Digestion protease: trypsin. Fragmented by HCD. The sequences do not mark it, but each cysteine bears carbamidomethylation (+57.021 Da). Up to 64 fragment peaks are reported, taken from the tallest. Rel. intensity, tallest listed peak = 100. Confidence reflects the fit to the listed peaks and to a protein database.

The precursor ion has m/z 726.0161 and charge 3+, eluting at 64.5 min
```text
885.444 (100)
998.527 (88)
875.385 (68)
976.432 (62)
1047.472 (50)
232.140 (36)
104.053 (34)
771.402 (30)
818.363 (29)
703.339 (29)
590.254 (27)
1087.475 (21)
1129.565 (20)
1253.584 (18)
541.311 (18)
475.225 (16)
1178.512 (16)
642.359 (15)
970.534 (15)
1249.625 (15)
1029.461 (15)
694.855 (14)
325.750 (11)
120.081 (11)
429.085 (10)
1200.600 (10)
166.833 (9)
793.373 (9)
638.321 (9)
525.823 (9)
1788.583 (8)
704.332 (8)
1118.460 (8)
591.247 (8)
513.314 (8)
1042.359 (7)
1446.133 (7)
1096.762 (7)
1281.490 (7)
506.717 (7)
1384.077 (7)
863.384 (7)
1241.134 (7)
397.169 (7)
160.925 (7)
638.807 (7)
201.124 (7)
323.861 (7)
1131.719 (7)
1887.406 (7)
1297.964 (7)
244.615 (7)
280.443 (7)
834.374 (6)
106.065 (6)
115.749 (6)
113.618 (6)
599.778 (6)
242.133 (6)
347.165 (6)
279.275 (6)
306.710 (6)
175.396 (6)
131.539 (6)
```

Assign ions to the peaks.
104.053 is Imm-M, 232.140 is y2, 347.165 is y3, 475.225 is y4, 513.314 is a4, 541.311 is b4, 590.254 is y5, 642.359 is b5, 703.339 is y6, 771.402 is b6, 818.363 is y7, 875.385 is y8, 885.444 is b7, 970.534 is a8, 976.432 is y9, 998.527 is b8, 1029.461 is y10-H2O, 1047.472 is y10, 1129.565 is b9, 1178.512 is y11, 1200.600 is b10

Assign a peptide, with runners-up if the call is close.
[Carbamyl]-VREITENLMATGDLDQDGR
P(correct): 99%

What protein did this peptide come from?
Plastin-2 (LCP1, P13796), residues 50 to 68.

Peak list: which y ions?
y2, y3, y4, y5, y6, y7, y8, y9, y10 and y11.

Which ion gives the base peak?
m/z 885.444 corresponds to b7, i.e. the first 7 residues (VREITEN), charge 1+.